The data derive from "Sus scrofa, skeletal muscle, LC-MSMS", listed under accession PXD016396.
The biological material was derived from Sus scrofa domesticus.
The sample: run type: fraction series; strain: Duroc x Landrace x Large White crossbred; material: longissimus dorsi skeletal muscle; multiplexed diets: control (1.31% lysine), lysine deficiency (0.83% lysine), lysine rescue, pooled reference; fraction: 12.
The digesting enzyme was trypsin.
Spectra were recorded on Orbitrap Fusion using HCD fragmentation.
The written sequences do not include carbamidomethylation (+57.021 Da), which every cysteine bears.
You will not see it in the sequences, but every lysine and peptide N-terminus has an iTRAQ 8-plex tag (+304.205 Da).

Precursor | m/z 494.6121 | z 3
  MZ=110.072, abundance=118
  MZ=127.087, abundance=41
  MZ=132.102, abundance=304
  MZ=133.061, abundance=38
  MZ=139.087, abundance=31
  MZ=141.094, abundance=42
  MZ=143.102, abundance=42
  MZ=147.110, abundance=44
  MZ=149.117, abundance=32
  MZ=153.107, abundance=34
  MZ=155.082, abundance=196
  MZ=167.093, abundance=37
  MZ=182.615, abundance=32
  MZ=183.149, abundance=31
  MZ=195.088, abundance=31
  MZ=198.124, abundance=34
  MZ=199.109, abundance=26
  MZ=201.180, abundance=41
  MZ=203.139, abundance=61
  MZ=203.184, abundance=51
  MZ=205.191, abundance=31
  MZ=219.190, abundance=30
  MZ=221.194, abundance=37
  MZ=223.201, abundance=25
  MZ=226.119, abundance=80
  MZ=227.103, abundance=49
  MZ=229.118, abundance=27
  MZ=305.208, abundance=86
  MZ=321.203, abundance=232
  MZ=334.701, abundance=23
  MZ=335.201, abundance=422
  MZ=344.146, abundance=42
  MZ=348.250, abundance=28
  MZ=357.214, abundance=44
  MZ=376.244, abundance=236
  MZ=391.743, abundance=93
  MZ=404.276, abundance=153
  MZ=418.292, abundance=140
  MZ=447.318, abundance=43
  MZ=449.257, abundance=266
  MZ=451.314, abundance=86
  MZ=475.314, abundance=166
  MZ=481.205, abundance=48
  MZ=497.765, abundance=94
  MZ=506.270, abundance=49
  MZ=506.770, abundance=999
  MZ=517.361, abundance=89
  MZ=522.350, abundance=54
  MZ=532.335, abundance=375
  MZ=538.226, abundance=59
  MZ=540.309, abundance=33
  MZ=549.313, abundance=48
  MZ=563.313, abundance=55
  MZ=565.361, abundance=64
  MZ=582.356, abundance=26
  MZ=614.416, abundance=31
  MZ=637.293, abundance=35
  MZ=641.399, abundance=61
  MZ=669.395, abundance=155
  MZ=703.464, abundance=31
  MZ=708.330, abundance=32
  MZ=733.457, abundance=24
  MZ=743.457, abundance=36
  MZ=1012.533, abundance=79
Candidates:
* AVGHLDDLPGAL: 99%
Bonds covered: 10 of 11
Neutral mass: 1480.814 Da
Residues whose order the peaks leave open: P9-G10
Explained peaks: 110.072 immonium H, 127.087 int. PG-CO, 132.102 y_1, 155.082 int. PG, 167.093 int. GH-CO, 195.088 int. GH, 203.139 y_2, 226.119 int. PGA, 229.118 int. LD, 335.201 b_4^2, 344.146 int. LDD, 348.250 a_1, 357.214 y_4, 376.244 b_1, 391.743 b_5^2, 447.318 a_2, 449.257 b_6^2, 475.314 b_2, 481.205 int. HLDD, 497.765 b_7-H2O^2, 506.770 b_7^2, 532.335 b_3, 563.313 b_8^2, 641.399 a_4, 669.395 b_4, 1012.533 b_7